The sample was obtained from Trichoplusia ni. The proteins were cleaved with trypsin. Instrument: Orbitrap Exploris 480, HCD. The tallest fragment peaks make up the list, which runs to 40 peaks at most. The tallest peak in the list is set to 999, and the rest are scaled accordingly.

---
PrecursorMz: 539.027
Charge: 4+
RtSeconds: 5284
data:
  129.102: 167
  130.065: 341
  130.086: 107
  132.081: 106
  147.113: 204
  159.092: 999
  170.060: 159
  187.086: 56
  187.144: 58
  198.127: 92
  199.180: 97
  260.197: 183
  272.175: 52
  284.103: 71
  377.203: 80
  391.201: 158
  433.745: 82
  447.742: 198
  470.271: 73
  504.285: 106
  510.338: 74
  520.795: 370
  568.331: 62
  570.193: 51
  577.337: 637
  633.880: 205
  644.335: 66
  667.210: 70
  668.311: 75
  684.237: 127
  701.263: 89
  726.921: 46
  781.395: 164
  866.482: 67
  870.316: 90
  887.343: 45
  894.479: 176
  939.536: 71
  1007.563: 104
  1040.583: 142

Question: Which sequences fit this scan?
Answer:
1. WNDNGNWLITASRDHLLK (confidence 0.99)

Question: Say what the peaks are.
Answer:
129.102: y1-H2O
130.086: y1-NH3
147.113: y1
159.092: immonium W
187.144: y3++
260.197: y2
284.103: b2-NH3
470.271: y8++
510.338: y4
520.795: y9++
568.331: y10-H2O++
570.193: b5-NH3
577.337: y10++
633.880: y11++
684.237: b6-NH3
701.263: b6
726.921: y12++
870.316: b7-NH3
887.343: b7
939.536: y8
1040.583: y9

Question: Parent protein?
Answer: Pre-mRNA 3' end processing protein WDR33-like isoform X1 (LOC113492866, A0A7E5VDM2), residues 320 to 337.

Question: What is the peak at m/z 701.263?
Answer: You are looking at b6 at m/z 701.263, which corresponds to the first 6 residues (WNDNGN), charge 1+.

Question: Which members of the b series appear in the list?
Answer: b6 and b7.